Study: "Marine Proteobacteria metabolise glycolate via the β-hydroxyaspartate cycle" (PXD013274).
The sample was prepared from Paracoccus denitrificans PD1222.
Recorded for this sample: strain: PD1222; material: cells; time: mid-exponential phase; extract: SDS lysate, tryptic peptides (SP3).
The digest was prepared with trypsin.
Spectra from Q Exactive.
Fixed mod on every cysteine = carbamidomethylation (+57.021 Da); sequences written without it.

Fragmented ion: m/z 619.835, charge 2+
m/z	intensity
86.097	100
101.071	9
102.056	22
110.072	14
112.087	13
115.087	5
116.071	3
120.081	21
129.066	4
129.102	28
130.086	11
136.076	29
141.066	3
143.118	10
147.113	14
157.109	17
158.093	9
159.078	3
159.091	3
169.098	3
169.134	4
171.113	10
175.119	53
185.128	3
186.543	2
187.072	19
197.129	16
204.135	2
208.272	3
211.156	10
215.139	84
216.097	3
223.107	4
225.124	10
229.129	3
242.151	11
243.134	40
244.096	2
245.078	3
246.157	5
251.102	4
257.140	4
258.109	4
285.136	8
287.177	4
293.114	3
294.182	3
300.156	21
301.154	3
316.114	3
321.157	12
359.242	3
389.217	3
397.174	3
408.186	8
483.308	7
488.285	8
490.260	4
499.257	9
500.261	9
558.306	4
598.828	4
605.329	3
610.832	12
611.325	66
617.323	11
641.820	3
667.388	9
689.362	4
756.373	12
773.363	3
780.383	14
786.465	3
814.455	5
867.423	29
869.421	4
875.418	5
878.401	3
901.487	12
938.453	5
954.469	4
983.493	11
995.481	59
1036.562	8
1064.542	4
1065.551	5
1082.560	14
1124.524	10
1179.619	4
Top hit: RVGVAPSFSYR, 0.99
Modifications: none; Explained intensity: 32%; Backbone bonds with an ion: 7 of 10; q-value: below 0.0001; Source protein: TonB-dependent siderophore receptor (Pden_4373, A1BA93); Organism: Paracoccus denitrificans; Observed mass: 1237.655 Da
Fragment matches:
mz,ion
112.087,imm R-17
120.081,imm F
136.076,imm Y
157.109,y1-18
158.093,y1-17
175.119,y1
242.151,b5^2
321.157,y2-17
408.186,y3-17
483.308,b5
610.832,p-18^2
611.325,p-17^2
667.388,b7
756.373,y6
786.465,a8
814.455,b8
901.487,b9
983.493,y9
1036.562,a10
1064.542,b10
1065.551,b10 M+1
1082.560,y10
Apparently also in the isolation window: LEGASYEEIAR, charge 2, m/z 619.31; its peaks: b2 243.134, y2 246.157, b3 300.156, y3 359.242, y4 488.285, y5 617.323, y6 780.383, y7 867.423, y8 938.453, y9 995.481, y10 1124.524